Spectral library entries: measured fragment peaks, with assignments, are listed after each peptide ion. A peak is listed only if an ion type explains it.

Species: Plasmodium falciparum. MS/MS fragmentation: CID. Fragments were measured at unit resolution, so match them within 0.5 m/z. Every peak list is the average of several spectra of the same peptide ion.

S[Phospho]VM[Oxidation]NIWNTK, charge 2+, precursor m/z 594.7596
{248.14, 17} y2
{461.76, 21} y7++
{585.97, 100} p-H2O++
{641.25, 59} b5
{729.31, 23} b6-H3PO4
{843.40, 9} b7-H3PO4
{922.46, 20} y7
How sure: probable
Competing matches: S[Phospho]VMNIW[Oxidation]NTK, unlikely

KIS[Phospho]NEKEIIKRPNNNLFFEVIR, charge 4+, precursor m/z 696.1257
{387.43, 6} y3
{516.35, 22} y4
{658.29, 24} b16+++
{663.58, 100} y5
{664.58, 28} y5 M+1
{824.33, 30} y13++ or b14-H3PO4++
{852.93, 80} y21-H3PO4+++
{880.87, 27} y14++
{891.46, 9} b7-H2O
{1001.87, 7} y16++
How sure: confident